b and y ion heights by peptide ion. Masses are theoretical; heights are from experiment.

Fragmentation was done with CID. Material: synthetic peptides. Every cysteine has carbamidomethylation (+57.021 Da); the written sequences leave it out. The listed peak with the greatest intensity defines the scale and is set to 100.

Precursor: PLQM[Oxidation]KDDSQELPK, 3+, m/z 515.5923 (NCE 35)
147.11   2 = y1 | 211.14   30 = b2 | 244.17   53 = y2 | 339.20   20 = b3 | 351.20   3 = y6^2 | 357.25   24 = y3 | 365.18   22 = b6^2 | 408.71   2 = y7^2 |
422.70   70 = b7^2 | 466.21   9 = b8^2 | 466.22   9 = y8^2 | 486.24   33 = b4 | 486.29   33 = y4 | 530.24   13 = b9^2 | 530.27   13 = y9^2 | 594.76   43 = b10^2 |
603.79   23 = y10^2 | 614.33   26 = b5 | 614.35   26 = y5 | 651.31   65 = b11^2 | 667.82   93 = y11^2 | 699.83   10 = b12^2 | 701.38   59 = y6 | 724.36   100 = y12^2 |
729.36   8 = b6 | 816.41   24 = y7 | 844.39   7 = b7 | 931.42   16 = b8 | 931.44   16 = y8 | 1059.48   3 = b9 | 1059.53   3 = y9 | 1188.52   1 = b10 |
1206.57   2 = y10 | 1301.60   1 = b11

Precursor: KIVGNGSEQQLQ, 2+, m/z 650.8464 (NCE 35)
242.19   5 = b2 | 260.16   13 = y2 | 285.17   1 = b6^2 | 341.25   8 = b3 | 388.22   6 = y3 | 393.21   2 = b8^2 | 398.28   2 = b4 | 457.24   7 = b9^2 |
512.32   12 = b5 | 516.28   8 = y4 | 521.27   20 = b10^2 | 569.34   32 = b6 | 577.81   100 = b11^2 | 645.32   1 = y5 | 656.37   1 = b7 | 732.35   2 = y6 |
785.42   13 = b8 | 789.37   8 = y7 | 903.42   5 = y8 | 913.47   19 = b9 | 960.44   24 = y9 | 1041.53   29 = b10 | 1059.51   10 = y10 | 1154.62   76 = b11 |
1172.59   11 = y11

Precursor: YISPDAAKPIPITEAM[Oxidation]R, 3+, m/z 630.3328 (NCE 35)
197.10   1 = y3^2 | 261.62   1 = y4^2 | 277.15   11 = b2 | 312.14   1 = y5^2 | 322.15   1 = y2 | 364.19   8 = b3 | 393.19   1 = y3 | 417.21   12 = y7^2 |
423.72   1 = b8^2 | 472.25   1 = b9^2 | 522.23   3 = y4 | 522.28   3 = y9^2 | 528.79   3 = b10^2 | 576.27   1 = b5 | 577.32   1 = b11^2 | 586.33   2 = y10^2 |
621.85   4 = y11^2 | 623.28   5 = y5 | 647.30   1 = b6 | 657.37   2 = y12^2 | 714.88   2 = y13^2 | 718.34   2 = b7 | 736.37   1 = y6 | 748.90   1 = b14^2 |
763.41   38 = y14^2 | 784.42   1 = b15^2 | 806.92   100 = y15^2 | 833.42   7 = y7 | 846.44   1 = b8 | 857.94   1 = b16^2 | 863.46   1 = y16^2 | 943.49   1 = b9 |
946.50   1 = y8 | 1043.56   1 = y9 | 1056.57   4 = b10 | 1153.63   1 = b11 | 1242.69   1 = y11 | 1266.71   1 = b12 | 1367.76   1 = b13

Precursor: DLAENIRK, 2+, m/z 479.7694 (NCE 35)
147.11   3 = y1 | 229.12   38 = b2 | 265.67   4 = y4^2 | 300.16   15 = b3 | 303.21   10 = y2 | 330.20   6 = y5^2 | 365.71   100 = y6^2 | 406.72   1 = b7^2 |
416.30   10 = y3 | 422.26   89 = y7^2 | 429.20   5 = b4 | 530.34   49 = y4 | 543.24   2 = b5 | 656.33   2 = b6 | 659.38   60 = y5 | 730.42   91 = y6 |
812.43   17 = b7 | 843.50   1 = y7

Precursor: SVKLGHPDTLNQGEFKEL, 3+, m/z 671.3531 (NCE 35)
195.12   1 = y3^2 | 214.65   1 = b4^2 | 243.16   10 = b5^2 | 261.14   3 = y2 | 315.20   3 = b3 | 333.18   1 = y5^2 | 360.21   1 = b7^2 | 389.24   8 = y3 |
417.73   17 = b8^2 | 425.72   5 = y7^2 | 428.29   9 = b4 | 468.25   3 = b9^2 | 485.31   4 = b5 | 524.79   9 = b10^2 | 536.31   18 = y4 | 539.28   4 = y9^2 |
581.81   16 = b11^2 | 622.37   100 = b6 | 645.84   29 = b12^2 | 647.32   17 = y11^2 | 665.35   2 = y5 | 674.35   1 = b13^2 | 695.85   67 = y12^2 | 719.42   8 = b7 |
722.37   27 = y6 | 738.88   41 = b14^2 | 764.38   10 = y13^2 | 792.89   17 = y14^2 | 812.41   58 = b15^2 | 834.45   11 = b8 | 849.43   42 = y15^2 | 850.43   21 = y7 |
876.46   66 = b16^2 | 913.48   68 = y16^2 | 935.49   2 = b9 | 940.98   14 = b17^2 | 963.01   1 = y17^2 | 964.47   15 = y8 | 1048.58   6 = b10 | 1077.56   4 = y9 |
1162.62   5 = b11 | 1178.61   6 = y10 | 1290.68   1 = b12 | 1293.63   1 = y11 | 1347.70   1 = b13 | 1390.68   5 = y12 | 1476.74   2 = b14

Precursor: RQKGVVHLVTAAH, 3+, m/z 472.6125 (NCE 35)
156.08   34 = y1 | 227.11   8 = y2 | 285.17   3 = b2 | 285.18   3 = b5^2 | 306.18   2 = y6^2 | 374.71   39 = y7^2 | 399.20   20 = y4 | 403.24   48 = b7^2 |
413.26   1 = b3 | 459.79   80 = b8^2 | 498.27   38 = y5 | 509.32   26 = b9^2 | 559.84   4 = b10^2 | 566.34   3 = y11^2 | 569.35   10 = b5 | 595.36   61 = b11^2 |
611.35   25 = y6 | 630.36   100 = y12^2 | 630.88   100 = b12^2 | 668.42   16 = b6 | 748.41   8 = y7 | 805.48   2 = b7 | 847.48   1 = y8

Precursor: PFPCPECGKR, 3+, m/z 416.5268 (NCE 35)
152.11   1 = y2^2 | 175.12   3 = y1 | 245.13   16 = b2 | 260.64   2 = y4^2 | 303.21   4 = y2 | 325.16   1 = y5^2 | 342.18   1 = b3 | 360.24   2 = y3 |
453.70   2 = y7^2 | 502.21   100 = b4 | 502.23   100 = y8^2 | 520.27   1 = y4 | 537.23   1 = b9^2 | 575.76   6 = y9^2 | 599.26   1 = b5 | 649.31   1 = y5 |
728.31   1 = b6 | 746.36   5 = y6 | 888.34   1 = b7 | 906.39   1 = y7

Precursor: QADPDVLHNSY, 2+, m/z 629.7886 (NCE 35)
182.08   5 = y1 | 200.10   5 = b2 | 269.11   5 = y2 | 315.13   16 = b3 | 317.15   1 = y5^2 | 383.16   10 = y3 | 412.18   1 = b4 | 424.20   1 = y7^2 |
438.71   2 = b8^2 | 472.73   78 = y8^2 | 495.74   4 = b9^2 | 520.22   43 = y4 | 527.21   6 = b5 | 530.24   41 = y9^2 | 539.25   52 = b10^2 | 565.76   1 = y10^2 |
626.28   1 = b6 | 633.30   46 = y5 | 732.37   33 = y6 | 739.36   10 = b7 | 847.39   6 = y7 | 876.42   6 = b8 | 944.45   100 = y8 | 990.46   2 = b9 |
1059.47   28 = y9 | 1077.50   2 = b10 | 1130.51   2 = y10

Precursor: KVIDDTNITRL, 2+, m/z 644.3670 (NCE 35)
228.17   5 = b2 | 286.16   1 = b5^2 | 288.20   4 = y2 | 308.69   1 = y5^2 | 336.68   1 = b6^2 | 341.25   8 = b3 | 359.22   1 = y6^2 | 389.25   13 = y3 |
393.70   1 = b7^2 | 416.73   1 = y7^2 | 456.28   28 = b4 | 474.24   2 = y8^2 | 500.77   1 = b9^2 | 502.33   8 = y4 | 530.79   1 = y9^2 | 571.31   19 = b5 |
578.82   36 = b10^2 | 616.38   11 = y5 | 672.36   3 = b6 | 717.43   46 = y6 | 786.40   3 = b7 | 832.45   61 = y7 | 899.48   8 = b8 | 947.48   54 = y8 |
1000.53   4 = b9 | 1060.56   100 = y9 | 1156.63   1 = b10 | 1159.63   45 = y10

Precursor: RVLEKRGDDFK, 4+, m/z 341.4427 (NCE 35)
147.11   3 = y1 | 185.13   1 = b3^2 | 205.11   1 = y3^2 | 209.47   1 = b5^3 | 249.66   1 = b4^2 | 256.18   14 = b2 | 261.50   1 = b6^3 | 280.51   1 = b7^3 |
289.16   5 = y7^3 | 291.13   1 = y5^2 | 294.18   40 = y2 | 313.70   1 = b5^2 | 318.85   15 = b8^3 | 357.20   100 = b9^3 | 369.18   14 = y6^2 | 369.26   14 = b3 |
369.86   4 = y9^3 | 402.89   1 = y10^3 | 406.22   13 = b10^3 | 409.21   2 = y3 | 420.26   1 = b7^2 | 433.23   3 = y7^2 | 477.78   3 = b8^2 | 497.75   4 = y8^2 |
498.30   11 = b4 | 524.24   1 = y4 | 535.29   5 = b9^2 | 554.29   2 = y9^2 | 581.26   1 = y5 | 603.83   1 = y10^2 | 608.83   1 = b10^2 | 626.40   1 = b5 |
737.36   1 = y6

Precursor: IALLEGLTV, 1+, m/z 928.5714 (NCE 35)
298.21   2 = b3 | 332.22   1 = y3 | 411.30   3 = b4 | 518.28   8 = y5 | 540.34   12 = b5 | 597.36   59 = b6 | 631.37   10 = y6 | 710.44   100 = b7 |
744.45   11 = y7 | 811.49   40 = b8 | 815.49   1 = y8

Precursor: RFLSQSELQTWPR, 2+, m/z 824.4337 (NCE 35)
272.17   12 = y2 | 304.18   3 = b2 | 360.20   1 = b6^2 | 417.26   6 = b3 | 458.25   13 = y3 | 465.25   1 = y7^2 | 481.26   1 = b8^2 | 504.29   4 = b4 |
508.76   1 = y8^2 | 545.29   3 = b9^2 | 559.30   12 = y4 | 595.81   10 = b10^2 | 616.31   3 = y10^2 | 632.35   13 = b5 | 672.85   2 = y11^2 | 687.36   12 = y5 |
719.38   12 = b6 | 737.38   5 = b12^2 | 746.38   2 = y12^2 | 800.44   100 = y6 | 848.43   71 = b7 | 929.48   13 = y7 | 961.51   25 = b8 | 1016.52   24 = y8 |
1089.57   31 = b9 | 1144.57   12 = y9 | 1190.62   44 = b10 | 1231.61   20 = y10 | 1344.69   26 = y11 | 1376.70   62 = b11 | 1473.75   11 = b12 | 1491.76   48 = y12

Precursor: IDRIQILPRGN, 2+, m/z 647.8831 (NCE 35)
190.08   1 = y2 | 229.12   1 = b2 | 335.21   1 = y6^2 | 346.18   1 = y3 | 370.23   1 = b6^2 | 385.22   8 = b3 | 399.24   1 = y7^2 | 443.24   9 = y4 |
475.30   1 = b8^2 | 498.30   2 = b4 | 533.83   100 = y9^2 | 553.35   23 = b9^2 | 556.32   9 = y5 | 581.86   19 = b10^2 | 591.34   67 = y10^2 | 626.36   5 = b5 |
669.40   6 = y6 | 739.45   8 = b6 | 797.46   9 = y7 | 852.53   37 = b7 | 910.55   14 = y8 | 949.58   1 = b8 | 1066.65   1 = y9 | 1105.68   1 = b9 |
1162.71   1 = b10